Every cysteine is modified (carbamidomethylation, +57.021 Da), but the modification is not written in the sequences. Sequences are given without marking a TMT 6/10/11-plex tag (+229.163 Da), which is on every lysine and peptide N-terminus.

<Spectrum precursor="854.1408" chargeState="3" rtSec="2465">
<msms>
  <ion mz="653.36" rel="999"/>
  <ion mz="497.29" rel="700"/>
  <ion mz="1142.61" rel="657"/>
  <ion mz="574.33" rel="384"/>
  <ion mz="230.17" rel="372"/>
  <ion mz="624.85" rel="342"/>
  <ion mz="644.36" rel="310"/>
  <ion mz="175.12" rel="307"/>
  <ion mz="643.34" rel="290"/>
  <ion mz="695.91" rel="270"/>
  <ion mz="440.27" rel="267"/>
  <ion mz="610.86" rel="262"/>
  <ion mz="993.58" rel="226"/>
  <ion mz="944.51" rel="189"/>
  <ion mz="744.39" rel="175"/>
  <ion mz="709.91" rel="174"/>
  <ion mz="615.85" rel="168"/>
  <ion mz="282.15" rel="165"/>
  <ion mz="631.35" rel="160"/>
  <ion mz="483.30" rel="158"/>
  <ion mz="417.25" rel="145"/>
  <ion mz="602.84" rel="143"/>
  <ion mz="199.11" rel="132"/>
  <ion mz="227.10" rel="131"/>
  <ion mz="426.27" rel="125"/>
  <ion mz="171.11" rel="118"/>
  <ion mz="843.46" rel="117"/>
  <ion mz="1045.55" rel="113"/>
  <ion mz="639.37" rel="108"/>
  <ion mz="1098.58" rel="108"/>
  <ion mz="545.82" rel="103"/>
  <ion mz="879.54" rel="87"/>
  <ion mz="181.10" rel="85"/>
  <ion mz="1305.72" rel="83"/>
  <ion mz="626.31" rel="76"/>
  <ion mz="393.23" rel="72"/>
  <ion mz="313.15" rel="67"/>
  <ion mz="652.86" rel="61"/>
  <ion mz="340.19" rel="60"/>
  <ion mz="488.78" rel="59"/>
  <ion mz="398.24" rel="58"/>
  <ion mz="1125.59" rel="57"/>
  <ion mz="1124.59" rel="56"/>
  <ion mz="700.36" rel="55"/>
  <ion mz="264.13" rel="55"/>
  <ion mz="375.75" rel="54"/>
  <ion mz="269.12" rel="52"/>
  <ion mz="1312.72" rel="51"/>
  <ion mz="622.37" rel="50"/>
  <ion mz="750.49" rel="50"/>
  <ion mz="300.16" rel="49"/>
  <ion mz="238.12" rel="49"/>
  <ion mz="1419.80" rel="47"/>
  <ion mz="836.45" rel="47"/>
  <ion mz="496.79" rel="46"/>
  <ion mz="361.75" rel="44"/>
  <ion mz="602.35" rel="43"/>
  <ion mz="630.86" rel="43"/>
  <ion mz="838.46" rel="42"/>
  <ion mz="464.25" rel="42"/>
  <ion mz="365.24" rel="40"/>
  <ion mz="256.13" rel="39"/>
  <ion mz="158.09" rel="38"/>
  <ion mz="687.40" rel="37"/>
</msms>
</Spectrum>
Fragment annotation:
- 653.36: b8++
- 497.29: b4++
- 1142.61: y10
- 574.33: b6++
- 230.17: whole tag
- 624.85: b7++
- 644.36: b8-H2O++
- 175.12: y1
- 643.34: y5
- 440.27: b3++
- 993.58: b4
- 944.51: y8
- 744.39: y6
- 709.91: b9++
- 615.85: b7-H2O++
- 282.15: int PTT-H2O
- 417.25: y3
- 199.11: int PT
- 227.10: int PE
- 171.11: int GI
- 843.46: y7
- 1045.55: y9
- 545.82: b5++
- 879.54: b3
- 181.10: int PT-H2O
- 1305.72: b8
- 626.31: y5-NH3
- 393.23: b1
- 313.15: int PGTG
- 340.19: int PEI
- 488.78: b4-NH3++
- 1125.59: y10-H2O isotope
- 1124.59: y10-H2O
- 375.75: b2++
- 269.12: int NPG
- 1312.72: y12
- 750.49: b2
- 300.16: int PTT
- 238.12: int PGT-H2O
- 365.24: a1
- 256.13: int PGT
- 158.09: y1-NH3
Best match: YKENPGTGIPTTVTPEIER (confidence 99%)
Formula: C108[13C]8H188N26[15N]2O36
Calculated mass: 2559.3950 Da
Backbone bonds with an ion: 16 of 18
Neutral mass: 2559.401 Da
Cleavage: one end was not made by the enzyme
Order taken from the database: P15-E16, I17-E18

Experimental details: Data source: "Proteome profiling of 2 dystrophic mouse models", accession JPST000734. organism=Mus musculus. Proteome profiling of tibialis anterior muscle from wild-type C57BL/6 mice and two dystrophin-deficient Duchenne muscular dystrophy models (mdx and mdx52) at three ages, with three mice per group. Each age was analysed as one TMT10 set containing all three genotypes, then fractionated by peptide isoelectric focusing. Sample details: strain: C57BL/6 background; material: tibialis anterior muscle; health: mixed: healthy and Duchenne muscular dystrophy models; time: 16 weeks of age; multiplexed genotypes: wild type, mdx, mdx52 (3 mice each); fraction: IEF fraction 72. For digestion, trypsin was used. The measurements used Q Exactive as the mass spectrometer and HCD for fragmentation.